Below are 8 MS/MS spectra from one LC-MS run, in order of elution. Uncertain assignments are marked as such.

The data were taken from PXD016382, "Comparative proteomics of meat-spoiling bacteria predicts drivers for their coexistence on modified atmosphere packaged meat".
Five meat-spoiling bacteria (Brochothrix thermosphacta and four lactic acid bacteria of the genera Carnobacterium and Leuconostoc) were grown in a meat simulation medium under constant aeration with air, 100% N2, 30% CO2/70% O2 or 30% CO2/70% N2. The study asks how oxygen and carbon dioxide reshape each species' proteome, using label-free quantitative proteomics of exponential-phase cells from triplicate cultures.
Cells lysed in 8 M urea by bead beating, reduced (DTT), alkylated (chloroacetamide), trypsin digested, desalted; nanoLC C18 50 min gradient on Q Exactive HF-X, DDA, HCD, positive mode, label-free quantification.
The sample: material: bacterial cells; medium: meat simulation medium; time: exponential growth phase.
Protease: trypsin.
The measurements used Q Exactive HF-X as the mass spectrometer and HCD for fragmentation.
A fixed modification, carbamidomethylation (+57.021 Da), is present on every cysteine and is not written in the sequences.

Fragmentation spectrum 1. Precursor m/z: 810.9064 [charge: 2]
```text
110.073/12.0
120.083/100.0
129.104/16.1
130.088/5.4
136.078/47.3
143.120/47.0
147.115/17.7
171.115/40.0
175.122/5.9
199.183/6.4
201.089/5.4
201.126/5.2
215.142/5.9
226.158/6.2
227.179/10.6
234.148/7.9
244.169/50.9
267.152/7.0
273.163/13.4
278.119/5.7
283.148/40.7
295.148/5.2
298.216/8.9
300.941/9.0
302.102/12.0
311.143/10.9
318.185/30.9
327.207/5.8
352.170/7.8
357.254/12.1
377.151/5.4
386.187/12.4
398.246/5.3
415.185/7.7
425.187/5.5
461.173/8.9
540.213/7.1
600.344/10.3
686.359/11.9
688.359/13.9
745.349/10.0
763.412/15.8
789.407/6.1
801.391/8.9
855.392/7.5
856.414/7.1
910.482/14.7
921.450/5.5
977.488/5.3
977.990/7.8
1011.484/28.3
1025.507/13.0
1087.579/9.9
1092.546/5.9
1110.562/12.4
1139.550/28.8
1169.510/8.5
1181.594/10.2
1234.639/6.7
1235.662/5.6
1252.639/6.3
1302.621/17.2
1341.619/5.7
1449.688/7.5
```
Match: AVFYNDFYNELPK as its M+1 isotope (confident)
Modifications: none
Peak annotations: immonium F at 120.083, y1-H2O at 129.104, y1-NH3 at 130.088, immonium Y at 136.078, a2 at 143.120, y1 at 147.115, b2 at 171.115, y2-H2O at 226.158, y2 at 244.169, internal YN at 278.119, internal FY-CO at 283.148, internal FY at 311.143, b3 at 318.185, y3 at 357.254, internal NDF at 377.151, internal FYN at 425.187, internal FYND at 540.213, y5 at 600.344, y6 at 763.412, p-H2O++ at 801.391, y7 at 910.482, y8 at 1025.507, y9 at 1139.550, y10 at 1302.621, y11 at 1449.688

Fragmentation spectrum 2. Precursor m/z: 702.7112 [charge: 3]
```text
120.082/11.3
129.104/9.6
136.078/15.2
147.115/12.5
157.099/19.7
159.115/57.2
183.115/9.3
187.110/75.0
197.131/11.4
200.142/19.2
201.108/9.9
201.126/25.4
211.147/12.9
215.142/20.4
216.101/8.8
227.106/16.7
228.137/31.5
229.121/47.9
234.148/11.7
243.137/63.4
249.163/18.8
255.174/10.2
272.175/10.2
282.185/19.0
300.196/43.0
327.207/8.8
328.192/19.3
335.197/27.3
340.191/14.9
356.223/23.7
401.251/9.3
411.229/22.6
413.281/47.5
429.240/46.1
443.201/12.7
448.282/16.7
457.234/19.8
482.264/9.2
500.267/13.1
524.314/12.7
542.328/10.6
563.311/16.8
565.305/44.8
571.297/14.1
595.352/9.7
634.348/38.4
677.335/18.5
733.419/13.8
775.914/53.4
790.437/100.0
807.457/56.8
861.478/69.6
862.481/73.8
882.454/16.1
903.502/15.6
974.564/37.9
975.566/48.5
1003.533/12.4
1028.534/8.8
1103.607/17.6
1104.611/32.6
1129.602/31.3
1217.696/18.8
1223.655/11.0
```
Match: N[Deamidated]LVEVPMVDSTIPHEVIGR (leaning)
Peak annotations: a2 at 201.126, b2 at 229.121, a3 at 300.196, b3 at 328.192, a4 at 429.240, b4 at 457.234, y14++ at 775.914, y7-NH3 at 790.437, y7 at 807.457, y11 at 1223.655

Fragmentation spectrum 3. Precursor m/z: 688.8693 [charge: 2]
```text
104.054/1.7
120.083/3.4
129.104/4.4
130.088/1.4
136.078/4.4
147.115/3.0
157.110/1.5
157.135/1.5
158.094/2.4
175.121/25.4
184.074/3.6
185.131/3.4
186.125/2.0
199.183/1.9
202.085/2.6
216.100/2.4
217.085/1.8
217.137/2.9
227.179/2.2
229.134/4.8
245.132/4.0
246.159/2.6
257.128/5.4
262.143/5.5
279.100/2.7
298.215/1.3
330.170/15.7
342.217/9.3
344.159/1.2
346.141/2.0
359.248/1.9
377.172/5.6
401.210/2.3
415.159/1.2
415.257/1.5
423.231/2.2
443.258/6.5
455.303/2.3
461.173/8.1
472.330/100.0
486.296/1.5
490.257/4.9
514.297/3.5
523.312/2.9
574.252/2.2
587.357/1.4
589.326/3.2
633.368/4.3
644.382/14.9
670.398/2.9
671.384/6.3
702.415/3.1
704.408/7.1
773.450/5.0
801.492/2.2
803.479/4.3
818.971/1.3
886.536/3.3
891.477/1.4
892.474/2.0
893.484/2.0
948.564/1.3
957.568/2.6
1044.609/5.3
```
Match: GSGMSALALVLN[Deamidated]DK (confident)
Modifications: deamidation on N12; Protein match: UDP-N-acetylmuramate--L-alanine ligase (murC, A0AAW8RB66); Taxon: Carnobacterium divergens
Peak annotations: immonium M at 104.054, y1-H2O at 129.104, y1-NH3 at 130.088, y1 at 147.115, b3-H2O at 184.074, b3 at 202.085, y2 at 262.143, y3 at 377.172, y4 at 490.257, y10-NH3++ at 514.297, y5 at 589.326, y6 at 702.415, y7 at 773.450, y8 at 886.536, y9 at 957.568, y10 at 1044.609

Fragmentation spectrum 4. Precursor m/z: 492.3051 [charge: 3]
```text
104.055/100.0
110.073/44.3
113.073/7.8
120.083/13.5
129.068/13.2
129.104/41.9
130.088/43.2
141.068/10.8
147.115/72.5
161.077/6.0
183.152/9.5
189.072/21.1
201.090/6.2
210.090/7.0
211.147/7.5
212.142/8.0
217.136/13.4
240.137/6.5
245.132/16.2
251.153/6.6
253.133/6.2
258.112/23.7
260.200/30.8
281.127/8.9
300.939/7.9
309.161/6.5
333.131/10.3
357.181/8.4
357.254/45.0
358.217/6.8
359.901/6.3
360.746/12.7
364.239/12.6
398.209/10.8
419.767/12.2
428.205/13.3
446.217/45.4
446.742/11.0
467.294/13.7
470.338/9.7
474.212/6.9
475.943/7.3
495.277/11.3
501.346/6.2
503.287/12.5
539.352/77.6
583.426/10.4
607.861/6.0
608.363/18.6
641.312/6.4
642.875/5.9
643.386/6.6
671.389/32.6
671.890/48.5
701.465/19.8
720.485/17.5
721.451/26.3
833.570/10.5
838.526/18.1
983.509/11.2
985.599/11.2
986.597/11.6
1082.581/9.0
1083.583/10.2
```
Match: GT[Dehydrated]SAVPFLHLIPIK (tentative) or GTS[Dehydrated]AVPFLHLIPIK (doubtful)
The peaks do not settle the modification site.
Peak annotations (best match): immonium H at 110.073, a2 at 113.073, immonium F at 120.083, y1-H2O at 129.104, y1-NH3 at 130.088, b2 at 141.068, y1 at 147.115, b3-H2O at 210.090, y2 at 260.200, b4-H2O at 281.127, y3 at 357.254, internal PFL at 358.217, y6++ at 360.746, internal LHL at 364.239, b5 at 398.209, b9++ at 446.742, y4 at 470.338, internal PFLH at 495.277, b10++ at 503.287, y9++ at 539.352, y5 at 583.426, internal PFLHL at 608.363, y6 at 720.485, internal PFLHLI at 721.451, y7 at 833.570

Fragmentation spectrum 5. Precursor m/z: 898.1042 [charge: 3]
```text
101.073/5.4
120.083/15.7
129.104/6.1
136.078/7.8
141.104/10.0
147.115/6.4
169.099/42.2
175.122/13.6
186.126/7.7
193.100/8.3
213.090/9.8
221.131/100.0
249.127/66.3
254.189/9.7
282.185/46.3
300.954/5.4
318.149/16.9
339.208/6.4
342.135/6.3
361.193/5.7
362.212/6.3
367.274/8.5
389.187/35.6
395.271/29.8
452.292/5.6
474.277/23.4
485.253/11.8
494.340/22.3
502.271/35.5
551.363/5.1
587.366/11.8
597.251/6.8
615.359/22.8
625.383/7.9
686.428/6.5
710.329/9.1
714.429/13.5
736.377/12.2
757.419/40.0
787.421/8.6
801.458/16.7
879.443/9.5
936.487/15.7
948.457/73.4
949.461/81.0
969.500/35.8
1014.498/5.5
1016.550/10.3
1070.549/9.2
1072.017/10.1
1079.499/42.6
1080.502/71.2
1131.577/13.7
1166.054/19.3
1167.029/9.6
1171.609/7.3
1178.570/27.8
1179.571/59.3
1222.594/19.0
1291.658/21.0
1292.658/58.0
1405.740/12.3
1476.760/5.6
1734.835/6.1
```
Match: TFLGMN[Deamidated]GVHPDFGFTTPDPEEAALK (fairly confident)
Modifications: deamidation on N6; Protein match: DeoR/GlpR family DNA-binding transcription regulator (CKN69_07605, A0A2R7ZZK6); Taxon: Carnobacterium divergens
Peak annotations: immonium F at 120.083, y1-H2O at 129.104, y1 at 147.115, a2 at 221.131, b2 at 249.127, internal DPE at 342.135, b3 at 362.212, y9++ at 485.253, y7 at 757.419, y9 at 969.500, y19++ at 1014.498, y10 at 1070.549, y20++ at 1072.017, y22++ at 1166.054, y11 at 1171.609, y23++ at 1222.594, y16 at 1734.835

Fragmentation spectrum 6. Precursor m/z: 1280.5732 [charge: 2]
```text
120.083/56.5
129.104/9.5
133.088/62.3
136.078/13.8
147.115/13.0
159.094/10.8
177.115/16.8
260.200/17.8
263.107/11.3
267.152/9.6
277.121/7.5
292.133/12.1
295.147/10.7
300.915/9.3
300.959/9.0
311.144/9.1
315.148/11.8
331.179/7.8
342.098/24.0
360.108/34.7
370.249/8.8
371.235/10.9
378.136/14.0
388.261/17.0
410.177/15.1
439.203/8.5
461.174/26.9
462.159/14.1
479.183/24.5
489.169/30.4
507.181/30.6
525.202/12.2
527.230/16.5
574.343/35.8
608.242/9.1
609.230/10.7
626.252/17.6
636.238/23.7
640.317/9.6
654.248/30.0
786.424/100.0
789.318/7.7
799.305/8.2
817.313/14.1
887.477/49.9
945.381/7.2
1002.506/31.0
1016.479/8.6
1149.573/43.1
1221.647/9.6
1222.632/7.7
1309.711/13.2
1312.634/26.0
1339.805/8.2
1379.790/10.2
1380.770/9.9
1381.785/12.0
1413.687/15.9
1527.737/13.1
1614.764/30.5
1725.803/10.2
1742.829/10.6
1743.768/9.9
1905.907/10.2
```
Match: EDDFFYQSNTYFDTPDWQLK as its M+1 isotope (confident)
Modifications: none; Protein match: CYTH domain-containing protein (CKN69_08130, A0A7Z8D0B3); Taxon: Carnobacterium divergens
Peak annotations: immonium F at 120.083, y1-H2O at 129.104, immonium Y at 136.078, y1 at 147.115, immonium W at 159.094, y2 at 260.200, internal DF at 263.107, internal FF-CO at 267.152, internal YQ at 292.133, internal FF at 295.147, internal FY at 311.144, internal WQ at 315.148, b3-H2O at 342.098, b3 at 360.108, y3-H2O at 370.249, y3-NH3 at 371.235, internal DDF at 378.136, y3 at 388.261, internal DFF at 410.177, internal FYQ at 439.203, a4 at 479.183, b4-H2O at 489.169, b4 at 507.181, internal DDFF at 525.202, internal PDWQ at 527.230, y4 at 574.343, a5 at 626.252, b5-H2O at 636.238, internal PDWQL at 640.317, b5 at 654.248, y6 at 786.424, a6 at 789.318, b6-H2O at 799.305, b6 at 817.313, y7 at 887.477, b7 at 945.381, y8 at 1002.506, y9 at 1149.573, y10 at 1312.634, y11 at 1413.687, y12 at 1527.737, y13 at 1614.764, y14-NH3 at 1725.803, y14 at 1742.829, y15 at 1905.907

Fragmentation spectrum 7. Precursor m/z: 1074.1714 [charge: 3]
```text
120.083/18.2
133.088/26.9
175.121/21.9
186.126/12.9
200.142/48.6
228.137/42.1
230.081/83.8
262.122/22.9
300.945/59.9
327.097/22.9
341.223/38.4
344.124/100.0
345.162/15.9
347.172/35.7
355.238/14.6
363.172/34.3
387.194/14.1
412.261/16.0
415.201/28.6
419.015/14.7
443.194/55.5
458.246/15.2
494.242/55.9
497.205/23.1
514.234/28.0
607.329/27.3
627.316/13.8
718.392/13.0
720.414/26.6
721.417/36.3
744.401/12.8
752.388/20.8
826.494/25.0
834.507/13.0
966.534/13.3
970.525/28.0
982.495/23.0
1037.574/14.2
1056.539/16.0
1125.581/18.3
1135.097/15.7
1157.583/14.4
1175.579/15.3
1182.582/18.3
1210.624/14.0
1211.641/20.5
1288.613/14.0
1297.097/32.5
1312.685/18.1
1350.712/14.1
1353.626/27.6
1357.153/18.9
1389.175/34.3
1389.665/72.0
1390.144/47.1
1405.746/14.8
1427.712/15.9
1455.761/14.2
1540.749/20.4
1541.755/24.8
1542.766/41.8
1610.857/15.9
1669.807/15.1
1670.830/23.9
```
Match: DNNVAITENM[Oxidation]QYGHVVNEFFETFVEEK as its M+1 isotope (leaning) or DNNVAITENMQYGH[Oxidation]VVNEFFETFVEEK as its M+1 isotope (doubtful)
The peaks do not settle the modification site.
Protein match: Lysine--tRNA ligase (lysS, A0A5F0MW90); Taxon: Carnobacterium divergens
Peak annotations (best match): immonium F at 120.083, b2 at 230.081, b3-NH3 at 327.097, b3 at 344.124, y3-H2O at 387.194, a4 at 415.201, b4 at 443.194, b5-NH3 at 497.205, b5 at 514.234, b6 at 627.316, y6 at 752.388, y9-H2O at 1157.583, y9 at 1175.579, y21++ at 1297.097, y22++ at 1353.626, y23-CH4SO++ at 1357.153, y23++ at 1389.175, y23++ isotope at 1389.665

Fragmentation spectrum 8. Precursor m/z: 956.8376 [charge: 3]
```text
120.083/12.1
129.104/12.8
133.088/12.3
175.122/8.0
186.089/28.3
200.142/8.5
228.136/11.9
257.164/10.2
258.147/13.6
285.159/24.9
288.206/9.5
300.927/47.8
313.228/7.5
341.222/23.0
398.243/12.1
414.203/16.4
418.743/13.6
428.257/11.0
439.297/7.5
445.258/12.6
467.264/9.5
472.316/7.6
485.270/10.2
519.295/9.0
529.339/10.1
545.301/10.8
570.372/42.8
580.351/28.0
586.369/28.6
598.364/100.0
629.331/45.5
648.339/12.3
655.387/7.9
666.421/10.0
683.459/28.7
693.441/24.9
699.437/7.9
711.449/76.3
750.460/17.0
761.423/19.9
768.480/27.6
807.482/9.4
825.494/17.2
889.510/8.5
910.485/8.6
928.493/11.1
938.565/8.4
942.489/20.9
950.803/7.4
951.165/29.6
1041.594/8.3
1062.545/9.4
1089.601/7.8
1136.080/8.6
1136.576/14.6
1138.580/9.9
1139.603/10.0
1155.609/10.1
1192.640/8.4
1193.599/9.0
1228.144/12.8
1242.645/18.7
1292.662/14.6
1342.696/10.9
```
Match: [Carbamyl]-AAVEALFGRPDFISFDAEKLEGSLSR (doubtful)
Peak annotations: immonium F at 120.083, y1 at 175.122, b2 at 186.089, a3 at 257.164, internal GSL at 258.147, b3 at 285.159, b4 at 414.203, internal KLEG at 428.257, y8++ at 445.258, y5 at 519.295, y10++ at 545.301, y6 at 648.339, y7 at 761.423, y8 at 889.510, p-NH3+++ at 951.165, y19++ at 1062.545, y10 at 1089.601, y20++ at 1136.080, y20++ isotope at 1136.576, y21++ at 1192.640, y22++ at 1228.144, y23++ at 1292.662